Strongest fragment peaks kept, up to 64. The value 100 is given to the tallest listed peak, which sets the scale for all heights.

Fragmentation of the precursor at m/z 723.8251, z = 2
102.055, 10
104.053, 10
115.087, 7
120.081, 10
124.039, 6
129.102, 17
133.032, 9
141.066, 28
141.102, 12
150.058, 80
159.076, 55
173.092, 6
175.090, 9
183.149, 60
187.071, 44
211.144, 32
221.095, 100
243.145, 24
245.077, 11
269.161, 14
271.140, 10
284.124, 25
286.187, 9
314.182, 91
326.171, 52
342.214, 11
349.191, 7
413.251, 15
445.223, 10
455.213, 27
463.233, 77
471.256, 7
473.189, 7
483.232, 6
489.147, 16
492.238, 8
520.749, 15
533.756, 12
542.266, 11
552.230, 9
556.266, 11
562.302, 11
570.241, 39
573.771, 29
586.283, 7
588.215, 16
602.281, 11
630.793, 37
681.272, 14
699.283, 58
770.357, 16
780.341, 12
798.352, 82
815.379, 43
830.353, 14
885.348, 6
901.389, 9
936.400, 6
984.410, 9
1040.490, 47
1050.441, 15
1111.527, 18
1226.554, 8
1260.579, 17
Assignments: {"immonium E": 102.06, "immonium M": 104.05, "y1": 150.06, "a2": 159.08, "b2": 187.07, "y2": 221.10, "b3": 284.12, "PLD internal": 326.17, "VK[GG]A internal": 413.25, "y3-H2O": 445.22, "EPLD internal": 455.21, "y3": 463.23, "EVK[GG] internal": 471.26, "LDED internal": 473.19, "DEDE internal": 489.15, "y4": 562.30, "PLDED internal": 570.24, "DEVK[GG] internal": 586.28, "y10^2+": 630.79, "PLDEDE internal": 699.28, "b8": 885.35, "b9": 984.41, "y8": 1050.44, "b10": 1226.55, "y10": 1260.58}
Possible peptides:
- GEPLDEDEVK[GG]AM 99%
Modified residues: a diglycine remnant of ubiquitin on K10
Theoretical neutral mass: 1445.6344 Da
Bond coverage: 7 of 11
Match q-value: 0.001
Neutral mass: 1445.636 Da

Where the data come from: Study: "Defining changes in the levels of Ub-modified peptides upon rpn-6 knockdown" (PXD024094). Sample organism: Caenorhabditis elegans. Worms lysed in urea, trypsin digested, diGly (K-ε-GG) antibody enrichment of Ub-peptides, C18 StageTip cleanup, label-free LC-MS/MS on Q Exactive Plus. Sample details: material: whole worms; genotype: wild type; time: day 5 of adulthood; extract: diGly (K-ε-GG) peptide enrichment; treatment: rpn-6 RNAi. Proteolysis: trypsin. Method used for fragmentation: HCD.